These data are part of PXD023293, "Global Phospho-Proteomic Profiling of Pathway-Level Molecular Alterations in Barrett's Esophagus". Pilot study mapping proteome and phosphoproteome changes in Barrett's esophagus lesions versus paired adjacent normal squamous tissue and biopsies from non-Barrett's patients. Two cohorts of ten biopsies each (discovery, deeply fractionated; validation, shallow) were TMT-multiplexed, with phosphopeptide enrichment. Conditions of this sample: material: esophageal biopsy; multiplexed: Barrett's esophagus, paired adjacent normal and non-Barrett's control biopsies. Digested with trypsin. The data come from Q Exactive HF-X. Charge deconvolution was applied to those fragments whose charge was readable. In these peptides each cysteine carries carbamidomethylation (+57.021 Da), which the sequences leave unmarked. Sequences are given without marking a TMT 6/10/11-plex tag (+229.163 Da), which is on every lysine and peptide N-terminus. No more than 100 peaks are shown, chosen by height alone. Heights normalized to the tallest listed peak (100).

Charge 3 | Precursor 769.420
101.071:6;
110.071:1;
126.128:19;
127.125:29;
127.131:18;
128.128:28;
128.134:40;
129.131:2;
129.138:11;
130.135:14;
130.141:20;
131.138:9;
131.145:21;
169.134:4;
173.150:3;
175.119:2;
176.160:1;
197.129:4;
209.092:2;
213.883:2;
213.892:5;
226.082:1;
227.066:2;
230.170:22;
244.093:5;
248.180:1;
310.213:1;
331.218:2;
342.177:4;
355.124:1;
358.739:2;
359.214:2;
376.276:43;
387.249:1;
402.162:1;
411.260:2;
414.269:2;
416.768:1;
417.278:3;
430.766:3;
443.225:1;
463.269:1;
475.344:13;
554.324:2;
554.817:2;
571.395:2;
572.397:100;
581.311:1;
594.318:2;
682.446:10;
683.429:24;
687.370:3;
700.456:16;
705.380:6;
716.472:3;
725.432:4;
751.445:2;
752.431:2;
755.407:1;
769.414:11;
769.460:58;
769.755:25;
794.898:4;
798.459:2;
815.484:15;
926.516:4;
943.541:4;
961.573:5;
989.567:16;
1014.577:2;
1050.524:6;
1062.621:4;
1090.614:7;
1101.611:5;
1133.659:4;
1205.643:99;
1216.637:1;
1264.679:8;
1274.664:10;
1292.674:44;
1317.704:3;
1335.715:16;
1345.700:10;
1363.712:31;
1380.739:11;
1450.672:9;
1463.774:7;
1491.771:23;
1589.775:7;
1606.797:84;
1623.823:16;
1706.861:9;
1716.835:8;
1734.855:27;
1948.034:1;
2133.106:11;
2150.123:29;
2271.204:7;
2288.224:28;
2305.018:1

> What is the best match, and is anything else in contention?
EKGSETDSAQDQPVK [99%]

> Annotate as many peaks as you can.
101.071 → immonium Q
126.128 → reporter ion
127.125 → reporter ion
127.131 → reporter ion
128.128 → reporter ion
128.134 → reporter ion
129.131 → reporter ion
129.138 → reporter ion
130.135 → reporter ion
130.141 → reporter ion
131.138 → reporter ion
131.145 → reporter ion
169.134 → PV-CO internal
197.129 → PV internal
230.170 → tag ion
244.093 → QD internal
331.218 → a1
358.739 → b2(2+)
359.214 → b1
376.276 → y1
387.249 → b3(2+)
402.162 → DSAQ internal
430.766 → b4(2+)
463.269 → y6-H2O(2+)
475.344 → y2
572.397 → y3
594.318 → b7-H2O(2+)
682.446 → y4-H2O
683.429 → y4-NH3
700.456 → y4
716.472 → b2
794.898 → b11-H2O(2+)
798.459 → y5-NH3
815.484 → y5
926.516 → y6-NH3
943.541 → y6
961.573 → a5
989.567 → b5
1014.577 → y7
1062.621 → a6
1090.614 → b6
1101.611 → y8
1205.643 → b7
1216.637 → y9
1264.679 → a8
1274.664 → b8-H2O
1292.674 → b8
1335.715 → a9
1345.700 → b9-H2O
1363.712 → b9
1463.774 → a10
1491.771 → b10
1589.775 → b11-NH3
1606.797 → b11
1706.861 → a12
1716.835 → b12-H2O
1734.855 → b12
1948.034 → y14

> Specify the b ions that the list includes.
b1, b2, b3, b4, b5, b6, b7, b8, b9, b10, b11 and b12.

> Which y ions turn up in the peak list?
y1, y2, y3, y4, y5, y6, y7, y8, y9 and y14.

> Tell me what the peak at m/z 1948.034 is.
m/z 1948.034 represents y14, namely the last 14 residues (KGSETDSAQDQPVK), charge 1+.